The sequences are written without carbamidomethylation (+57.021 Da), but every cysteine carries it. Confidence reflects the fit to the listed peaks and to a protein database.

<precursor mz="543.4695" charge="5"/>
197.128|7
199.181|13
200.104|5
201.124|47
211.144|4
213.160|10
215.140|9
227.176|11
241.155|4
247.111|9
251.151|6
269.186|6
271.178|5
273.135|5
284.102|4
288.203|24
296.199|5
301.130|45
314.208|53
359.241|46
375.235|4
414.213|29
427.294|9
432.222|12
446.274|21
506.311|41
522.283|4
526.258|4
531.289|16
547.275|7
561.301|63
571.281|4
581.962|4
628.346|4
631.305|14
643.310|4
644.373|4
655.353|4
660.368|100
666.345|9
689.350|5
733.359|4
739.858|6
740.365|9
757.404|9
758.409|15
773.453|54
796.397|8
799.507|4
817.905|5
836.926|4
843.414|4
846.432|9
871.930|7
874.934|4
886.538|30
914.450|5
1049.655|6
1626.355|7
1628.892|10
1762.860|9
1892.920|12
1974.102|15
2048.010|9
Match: YHLPTAEHTVLSFHEEVGCFALR, 0.90
Modifications: only the fixed ones; Chemical formula: C123H181N33O35S; Monoisotopic mass: 2712.3119 Da; Matched intensity: 32%; Backbone bonds with an ion: 8 of 22; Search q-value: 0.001
Peak identities:
271.178: y2-NH3
273.135: a2
288.203: y2
296.199: internal TVL-H2O
301.130: b2
314.208: internal TVL
359.241: y3
414.213: b3
506.311: y4
631.305: b16+++
666.345: y5
1762.860: b15
2048.010: b18

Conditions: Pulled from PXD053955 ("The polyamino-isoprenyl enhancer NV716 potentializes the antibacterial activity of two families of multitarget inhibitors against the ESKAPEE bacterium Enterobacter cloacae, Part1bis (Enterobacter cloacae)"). The biological material was derived from Enterobacter cloacae. Experimental condition: strain: ATCC 23355; material: cell lysate; extract: streptavidin enrichment of click-labelled proteins. The proteins were cleaved with trypsin. MS used: Q Exactive Plus. Peaks come from MaxQuant's processed lists, in which most multiply charged fragments are given as 1+.